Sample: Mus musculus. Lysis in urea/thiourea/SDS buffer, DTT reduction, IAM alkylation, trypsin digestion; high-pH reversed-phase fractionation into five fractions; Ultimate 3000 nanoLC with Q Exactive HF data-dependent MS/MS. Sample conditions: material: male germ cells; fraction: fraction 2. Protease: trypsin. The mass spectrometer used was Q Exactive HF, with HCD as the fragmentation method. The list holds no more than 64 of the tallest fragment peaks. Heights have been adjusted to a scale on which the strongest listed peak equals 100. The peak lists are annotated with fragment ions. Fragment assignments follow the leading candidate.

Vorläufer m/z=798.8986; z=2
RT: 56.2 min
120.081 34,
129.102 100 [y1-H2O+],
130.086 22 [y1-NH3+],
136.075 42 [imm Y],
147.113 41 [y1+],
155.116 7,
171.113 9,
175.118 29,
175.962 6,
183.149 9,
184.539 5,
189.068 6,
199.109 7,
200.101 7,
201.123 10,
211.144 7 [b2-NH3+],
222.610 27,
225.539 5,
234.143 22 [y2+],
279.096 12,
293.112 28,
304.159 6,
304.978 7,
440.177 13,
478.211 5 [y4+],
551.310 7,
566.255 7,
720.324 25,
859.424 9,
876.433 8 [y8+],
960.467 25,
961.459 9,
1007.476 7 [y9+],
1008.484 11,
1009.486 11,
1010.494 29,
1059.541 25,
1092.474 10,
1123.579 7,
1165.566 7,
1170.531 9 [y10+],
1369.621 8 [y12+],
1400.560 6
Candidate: KVAQYMADVLEDSK (99%)
Formula: C69H113N17O24S
Calculated monoisotopic mass: 1595.7865 Da
Error: -2.4 ppm
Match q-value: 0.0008
Source protein: V-type proton ATPase subunit C 1 (Atp6v1c1, Q9Z1G3)
Protein positions: 71-84
Protein's organism: Mus musculus
Measured neutral mass: 1595.783 Da
Order not shown by the fragments: K1-V2, A3-Q4, A7-L10, E11-D12
Probable second peptide in the scan: YEFVVTSGSPVAADR (2+, m/z 799.39): y1+ 175.118, b2+ 293.112, b3+ 440.177, y9+ 859.424, y10+ 960.467, y11+ 1059.541